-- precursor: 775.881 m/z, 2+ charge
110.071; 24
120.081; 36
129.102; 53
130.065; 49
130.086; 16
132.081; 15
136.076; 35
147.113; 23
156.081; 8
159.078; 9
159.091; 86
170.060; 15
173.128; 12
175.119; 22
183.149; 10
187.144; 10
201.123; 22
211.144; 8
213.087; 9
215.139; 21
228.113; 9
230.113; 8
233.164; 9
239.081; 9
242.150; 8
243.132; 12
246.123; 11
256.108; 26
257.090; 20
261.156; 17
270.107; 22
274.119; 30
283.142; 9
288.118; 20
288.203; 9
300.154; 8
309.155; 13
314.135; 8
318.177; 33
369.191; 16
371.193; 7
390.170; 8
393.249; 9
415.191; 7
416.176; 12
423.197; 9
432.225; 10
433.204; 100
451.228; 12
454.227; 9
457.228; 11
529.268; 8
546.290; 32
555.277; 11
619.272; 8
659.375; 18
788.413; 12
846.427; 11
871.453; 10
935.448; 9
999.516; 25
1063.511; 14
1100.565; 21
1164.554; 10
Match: WSLTGAM(+15.99)ELLN(+0.98)GNK 98%
Calculated monoisotopic mass: 1549.7446 Da; Precursor neutral mass: 1549.747 Da; Residues the ladder does not order: W1-S2, G5-A6
Assigned peaks: y1-H2O at 129.102 | y1-NH3 at 130.086 | y1 at 147.113 | TG internal at 159.078 | imm W at 159.091 | SL-CO internal at 173.128 | LT-CO internal at 187.144 | SL internal at 201.123 | LT internal at 215.139 | TGA internal at 230.113 | EL internal at 243.132 | a2 at 246.123 | b2-H2O at 256.108 | y2 at 261.156 | b2 at 274.119 | y3 at 318.177 | b3-H2O at 369.191 | M(+15.99)EL internal at 390.170 | y4-H2O at 415.191 | y4-NH3 at 416.176 | y4 at 433.204 | y5-NH3 at 529.268 | y5 at 546.290 | y6 at 659.375 | y7 at 788.413 | y8-CH4SO at 871.453 | y8 at 935.448 | y10-CH4SO at 999.516 | y10 at 1063.511 | y11-CH4SO at 1100.565 | y11 at 1164.554

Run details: The sample under study is from Schistosoma mansoni. The protease used was trypsin.